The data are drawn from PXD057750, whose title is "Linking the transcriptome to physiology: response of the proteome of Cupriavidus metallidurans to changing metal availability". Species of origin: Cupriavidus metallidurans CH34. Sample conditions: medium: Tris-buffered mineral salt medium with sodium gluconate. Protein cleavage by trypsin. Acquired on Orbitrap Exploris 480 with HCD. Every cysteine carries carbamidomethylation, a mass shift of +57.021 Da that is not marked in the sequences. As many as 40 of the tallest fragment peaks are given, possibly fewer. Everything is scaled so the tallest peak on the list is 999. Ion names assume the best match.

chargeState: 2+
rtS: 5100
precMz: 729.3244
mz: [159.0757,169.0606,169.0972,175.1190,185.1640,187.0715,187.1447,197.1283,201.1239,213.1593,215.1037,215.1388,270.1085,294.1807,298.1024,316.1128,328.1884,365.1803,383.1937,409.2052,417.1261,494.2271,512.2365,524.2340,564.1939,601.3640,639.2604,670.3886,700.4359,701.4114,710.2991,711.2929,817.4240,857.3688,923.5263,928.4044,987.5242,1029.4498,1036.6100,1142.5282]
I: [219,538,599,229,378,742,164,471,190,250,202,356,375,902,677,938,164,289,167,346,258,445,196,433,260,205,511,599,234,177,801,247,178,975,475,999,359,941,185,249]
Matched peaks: y2 +FK = 294.1807; y3 +D = 409.2052; y4 +D = 524.2340; y5 +D = 639.2604; y6 +A = 710.2991; y7 +F = 857.3688; y8 +A = 928.4044; y9 +T = 1029.4498; y10 +L = 1142.5282; b2 +EG = 187.0715; b3 +E = 316.1128; b2-H2O = 169.0606; b3-H2O = 298.1024; b5-H2O = 512.2365; a2 = 159.0757; internal-LT-CO = 187.1447; internal-LT-H2O = 197.1283; internal-LT = 215.1388; internal-ADDD = 417.1261
Shortlist: {"EGELTAFADDDFK": 0.99}
PTMs: none
Chemical formula: C64H92N14O25
Monoisotopic mass: 1456.6358 Da
Mass error: -1.1 ppm
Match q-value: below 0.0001
Protein: Nucleotide-binding protein Rmet_2899 (Rmet_2899, Q1LJA4)
Precursor neutral mass: 1456.634 Da
Order taken from the database: E1-G2, F12-K13